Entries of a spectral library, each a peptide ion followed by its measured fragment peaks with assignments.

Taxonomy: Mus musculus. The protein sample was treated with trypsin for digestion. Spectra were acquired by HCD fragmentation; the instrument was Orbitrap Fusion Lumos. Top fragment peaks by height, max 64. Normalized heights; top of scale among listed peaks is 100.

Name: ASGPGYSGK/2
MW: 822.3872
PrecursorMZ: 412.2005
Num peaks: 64
120.08 9
127.09 30 internal GP-CO
129.10 57 y1-H2O
130.09 23 y1-NH3
131.08 33 a2
136.08 16 imm Y
141.07 18 b2-H2O
141.10 7
147.11 46 y1
153.07 7
155.08 25 internal GP
158.09 7
159.08 21 b2
169.10 7
175.12 34
183.11 7
185.13 8
186.12 17 y2-H2O
193.10 7
197.13 9
198.09 14 b3-H2O
199.11 6
204.13 18 y2
209.10 9
212.10 17 internal GPG
228.14 6
237.13 28
238.13 30
244.17 27
281.13 12
290.16 6
291.17 64 y3
304.66 100 y6^2+
305.69 7
311.18 11
314.70 8
318.14 8 internal PGY
333.16 10 y7^2+
347.17 15
354.69 6
363.21 17
363.70 6
366.68 9
367.21 14
369.22 7
372.21 27
383.24 6
385.25 8
389.72 16
434.21 9
444.19 6
454.23 27 y4
462.20 9 internal PGYSG
465.22 8
468.24 13
473.23 6
480.21 7
511.25 84 y5
577.28 9
596.35 6
608.31 60 y6
665.33 51 y7
710.38 14
752.36 24 y8
Probability: 99%

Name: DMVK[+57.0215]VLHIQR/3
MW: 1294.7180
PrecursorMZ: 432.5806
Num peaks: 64
129.10 8
141.10 66
143.12 6
153.07 10
158.10 7
159.06 6
169.10 31
171.08 100
175.12 39 y1
183.15 8
186.12 53
203.12 12
212.18 5
219.08 97 a2
223.15 17
231.08 6
240.17 11
242.15 5 internal IQ
247.08 28 b2
251.15 18 internal LH
257.20 7
268.17 32
277.16 33 y4^2+
285.19 11
286.15 15 y2-NH3
303.18 43 y2
313.19 14
333.71 11 y5^2+
348.16 8
350.22 11 internal VLH
361.20 11
364.23 5 internal LHI
383.24 9 y6^2+
384.26 9 internal VK[+57.0215]V
398.27 5
399.24 7 y3-NH3
416.26 91 y3
426.26 8
438.78 5
444.78 13
451.20 6
453.29 9
475.80 43 y7^2+
476.30 47 y7^2+ iso1
502.82 6
503.32 7
514.24 5 b4-NH3
525.33 15 y8^2+
525.83 20
536.30 11 y4-NH3
553.32 87 y4
598.26 11
630.33 16 b5
639.29 5
649.38 7 y5-NH3
666.40 99 y5
695.32 5
743.41 6 b6
748.45 6 y6-NH3
765.47 82 y6
767.46 5
775.45 8
950.59 6 y7
951.59 6 y7 iso1
Probability: 90%

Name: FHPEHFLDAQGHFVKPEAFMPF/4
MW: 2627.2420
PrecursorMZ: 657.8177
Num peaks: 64
120.08 18 imm F
129.10 4
166.06 12
191.12 4
199.11 4 internal PE-CO
212.12 6
227.10 9 internal PE
257.14 20 a2
263.14 100 y2
268.11 23
285.13 76 b2
298.14 11 internal PEA
315.17 2
364.16 7 internal HPE
394.18 4 y3
398.19 2 b6^2+
417.21 3
442.17 2
445.21 5 internal PEAF
511.23 6 b4
552.77 4
566.76 3
573.30 4
624.31 3 internal PEHFL
640.30 7 b11^2+
640.80 3
641.32 3
641.65 3
648.29 5 b5
669.66 3
689.83 3
694.82 3
704.34 4
708.82 5 b12^2+
736.37 2
739.34 6 internal PEHFLD
754.38 2
764.37 2
768.37 3
769.37 3
782.36 4 b13^2+
795.36 3 b6
810.38 3
819.41 3
831.89 5 b14^2+
832.39 5 b14^2+ iso1
840.40 2
850.47 4
867.42 2
895.94 2 b15^2+
902.44 3
921.45 2
938.43 3
961.97 5
975.97 5
976.47 7
995.46 5
1003.49 3
1003.99 4
1023.46 3 b8
1041.48 3
1132.50 4
1279.56 7 b11
1378.63 8
Probability: 99%

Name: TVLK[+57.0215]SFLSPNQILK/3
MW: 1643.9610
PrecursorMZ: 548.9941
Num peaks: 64
120.08 13 imm F
129.10 13 y1-H2O
130.09 7 y1-NH3
136.08 7
141.10 15
147.11 15 y1
169.10 17
173.13 93 a2
175.12 6
186.12 24
201.12 32 b2
212.10 8 internal PN
242.11 9
260.20 9 y2
282.18 21
299.21 10 internal LK[+57.0215]
312.16 10
331.20 9
340.16 32 internal PNQ
353.22 12
356.72 40 y6^2+
373.28 6 y3
400.24 6 y7^2+
409.76 7
427.19 9 internal SPNQ
453.25 24 internal PNQI
486.23 10
501.34 8 y4
505.31 10
533.31 6 internal LK[+57.0215]SF
536.79 6
540.28 11
551.32 6
566.33 8 internal PNQIL
568.34 7 b5-H2O
586.36 12 b5
587.32 10
599.32 10
615.38 21 y5
619.29 7
643.85 6
653.39 14
654.41 18
666.38 8 y11^2+
698.39 9
705.43 7 a6
712.43 100 y6
715.41 33 b6-H2O
716.41 9
722.93 14 y12^2+
733.42 40 b6
766.35 10
785.41 10
799.46 55 y7
846.50 13 b7
872.44 21
912.54 11 y8
929.41 17
985.52 6
1000.44 14
1059.61 6 y9
1072.56 15
1146.64 21 y10
1173.60 11
Probability: 90%